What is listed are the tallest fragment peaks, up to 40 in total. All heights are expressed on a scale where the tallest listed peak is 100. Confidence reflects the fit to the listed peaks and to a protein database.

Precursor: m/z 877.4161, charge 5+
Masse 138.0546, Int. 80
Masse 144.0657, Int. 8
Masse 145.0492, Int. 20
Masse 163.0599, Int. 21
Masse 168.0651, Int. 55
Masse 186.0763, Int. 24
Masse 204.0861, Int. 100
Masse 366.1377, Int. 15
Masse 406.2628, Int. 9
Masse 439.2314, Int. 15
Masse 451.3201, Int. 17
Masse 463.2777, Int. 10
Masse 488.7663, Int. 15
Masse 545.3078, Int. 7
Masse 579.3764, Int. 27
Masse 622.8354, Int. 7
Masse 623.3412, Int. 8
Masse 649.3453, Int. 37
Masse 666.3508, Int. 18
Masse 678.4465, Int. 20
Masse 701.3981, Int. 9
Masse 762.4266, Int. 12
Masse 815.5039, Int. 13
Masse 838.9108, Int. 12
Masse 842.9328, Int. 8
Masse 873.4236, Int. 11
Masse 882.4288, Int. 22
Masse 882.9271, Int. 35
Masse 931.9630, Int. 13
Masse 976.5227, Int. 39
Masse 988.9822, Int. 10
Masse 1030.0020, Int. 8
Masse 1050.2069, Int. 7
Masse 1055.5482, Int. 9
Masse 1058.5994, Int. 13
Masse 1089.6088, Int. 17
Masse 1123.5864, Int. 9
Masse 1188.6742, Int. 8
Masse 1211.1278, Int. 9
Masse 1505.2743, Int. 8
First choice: unidentified

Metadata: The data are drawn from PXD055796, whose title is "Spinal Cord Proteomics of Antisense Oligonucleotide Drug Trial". The sample originates from Homo sapiens. The sample: run type: fraction series; material: spinal cord tissue; extract: high-pH reversed-phase peptide fraction; fraction: 62. Protein cleavage by trypsin. The fragmentation method was HCD, and the measurements were made on Orbitrap Astral.